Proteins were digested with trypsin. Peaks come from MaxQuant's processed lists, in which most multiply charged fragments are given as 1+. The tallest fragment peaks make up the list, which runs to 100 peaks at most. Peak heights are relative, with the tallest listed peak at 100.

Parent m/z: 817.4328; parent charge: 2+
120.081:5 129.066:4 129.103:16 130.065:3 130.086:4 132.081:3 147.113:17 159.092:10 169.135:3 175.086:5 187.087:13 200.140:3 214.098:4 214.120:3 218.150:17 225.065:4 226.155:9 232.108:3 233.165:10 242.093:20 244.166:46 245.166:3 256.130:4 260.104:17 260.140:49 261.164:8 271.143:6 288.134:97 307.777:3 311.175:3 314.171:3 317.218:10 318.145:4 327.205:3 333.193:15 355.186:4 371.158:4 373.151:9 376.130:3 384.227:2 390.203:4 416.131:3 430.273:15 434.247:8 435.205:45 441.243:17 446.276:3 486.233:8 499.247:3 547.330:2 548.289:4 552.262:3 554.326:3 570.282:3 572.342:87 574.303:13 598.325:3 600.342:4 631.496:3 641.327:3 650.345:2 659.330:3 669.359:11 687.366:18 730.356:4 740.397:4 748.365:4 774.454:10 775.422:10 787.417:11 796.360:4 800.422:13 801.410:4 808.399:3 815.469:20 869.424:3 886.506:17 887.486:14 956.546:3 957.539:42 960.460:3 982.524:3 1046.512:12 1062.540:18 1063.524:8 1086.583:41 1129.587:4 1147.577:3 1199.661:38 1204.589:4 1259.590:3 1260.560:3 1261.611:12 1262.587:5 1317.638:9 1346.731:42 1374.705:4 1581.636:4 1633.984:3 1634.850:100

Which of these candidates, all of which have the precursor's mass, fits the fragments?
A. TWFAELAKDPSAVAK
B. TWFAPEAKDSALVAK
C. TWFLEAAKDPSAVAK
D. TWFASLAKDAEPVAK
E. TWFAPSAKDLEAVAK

Option C, TWFLEAAKDPSAVAK. Per candidate, the matched b and y ions number 16 for A, 11 for B, 19 for C, 10 for D and 10 for E.

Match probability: 99%
Explained peaks: 288.134 [b2], 572.342 [y6], 260.140 [a2], 435.205 [b3], 1346.731 [y13], 957.539 [y10], 1086.583 [y11], 1199.661 [y12], 815.469 [y8], 1062.540 [b9], 687.366 [y7], 886.506 [y9], 147.113 [y1], 218.150 [y2], 129.103 [y1-18], 669.359 [y7-18], 159.092 [immonium W], 317.218 [y3], 1317.638 [b12], 120.081 [immonium F], 748.365 [b6], 130.086 [y1-17], 600.342 [y12(2+)], 548.289 [b4], 371.158 [internal DPSA], 390.203 [internal FLE], 730.356 [b6-18], 256.130 [internal PSA], 200.140 [y2-18], 314.171 [internal LEA], 659.330 [b12(2+)], 554.326 [y6-18]